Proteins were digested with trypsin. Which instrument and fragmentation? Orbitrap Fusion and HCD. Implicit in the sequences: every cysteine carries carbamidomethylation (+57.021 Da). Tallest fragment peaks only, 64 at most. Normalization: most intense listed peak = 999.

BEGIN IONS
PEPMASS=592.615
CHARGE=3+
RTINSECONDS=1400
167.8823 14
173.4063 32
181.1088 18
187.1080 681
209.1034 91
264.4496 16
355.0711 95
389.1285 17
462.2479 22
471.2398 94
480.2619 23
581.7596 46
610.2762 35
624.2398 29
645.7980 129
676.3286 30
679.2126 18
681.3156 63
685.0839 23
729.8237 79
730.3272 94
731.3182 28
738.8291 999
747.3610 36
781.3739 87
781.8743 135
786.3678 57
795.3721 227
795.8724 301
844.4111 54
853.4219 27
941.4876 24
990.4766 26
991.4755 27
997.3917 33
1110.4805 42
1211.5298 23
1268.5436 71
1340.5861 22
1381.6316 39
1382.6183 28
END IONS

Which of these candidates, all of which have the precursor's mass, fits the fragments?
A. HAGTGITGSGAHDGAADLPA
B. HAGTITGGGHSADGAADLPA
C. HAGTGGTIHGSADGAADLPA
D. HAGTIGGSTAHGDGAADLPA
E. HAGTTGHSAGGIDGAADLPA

It is D, HAGTIGGSTAHGDGAADLPA. b and y ions that find a matching peak: 8 for A, 9 for B, 8 for C, 12 for D and 8 for E.

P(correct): 99%
Fragment assignments:
181.1088: a2
187.1080: y2
209.1034: b2
462.2479: b5-H2O
480.2619: b5
581.7596: b13++
610.2762: b14++
645.7980: b15++
681.3156: b16++
729.8237: b17-H2O++
730.3272: b17-H2O++ isotope
738.8291: b17++
786.3678: y9
795.3721: b18++
795.8724: b18++ isotope
853.4219: b10
990.4766: b11
991.4755: b11 isotope